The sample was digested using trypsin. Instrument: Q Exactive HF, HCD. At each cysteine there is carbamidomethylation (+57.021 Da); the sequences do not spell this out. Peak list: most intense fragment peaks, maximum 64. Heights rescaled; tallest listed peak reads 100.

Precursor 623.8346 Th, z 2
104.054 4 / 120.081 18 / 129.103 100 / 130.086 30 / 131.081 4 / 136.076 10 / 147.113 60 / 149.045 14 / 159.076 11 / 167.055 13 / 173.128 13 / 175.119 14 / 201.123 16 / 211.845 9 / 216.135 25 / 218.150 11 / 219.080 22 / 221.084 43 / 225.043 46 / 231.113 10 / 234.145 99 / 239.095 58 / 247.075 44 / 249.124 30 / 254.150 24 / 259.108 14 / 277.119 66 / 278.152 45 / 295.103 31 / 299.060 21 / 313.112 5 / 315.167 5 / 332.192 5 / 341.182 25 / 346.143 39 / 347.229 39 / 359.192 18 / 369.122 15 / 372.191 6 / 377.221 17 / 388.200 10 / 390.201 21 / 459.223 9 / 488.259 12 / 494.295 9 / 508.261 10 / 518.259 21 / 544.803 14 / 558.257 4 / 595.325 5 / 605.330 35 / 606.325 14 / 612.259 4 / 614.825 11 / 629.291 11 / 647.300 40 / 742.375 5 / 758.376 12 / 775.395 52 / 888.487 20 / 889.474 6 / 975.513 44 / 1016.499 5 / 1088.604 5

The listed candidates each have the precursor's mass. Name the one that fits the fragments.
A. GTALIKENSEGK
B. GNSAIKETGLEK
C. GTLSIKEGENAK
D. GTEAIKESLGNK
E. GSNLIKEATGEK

Candidate C. Number of matched b and y ions: 5 for A, 3 for B, 15 for C, 5 for D and 4 for E.

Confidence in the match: 99%
Peak labels:
129.103 → y1-H2O+
130.086 → y1-NH3+
131.081 → a2+
147.113 → y1+
159.076 → b2+
201.123 → y2-NH3+
218.150 → y2+
254.150 → b3-H2O+
315.167 → y3-NH3+
332.192 → y3+
341.182 → b4-H2O+
359.192 → b4+
388.200 → y7++
488.259 → y9++
518.259 → y5+
544.803 → y10++
595.325 → y11++
614.825 → parent-H2O++
629.291 → y6-H2O+
647.300 → y6+
758.376 → y7-NH3+
775.395 → y7+
888.487 → y8+
975.513 → y9+
1088.604 → y10+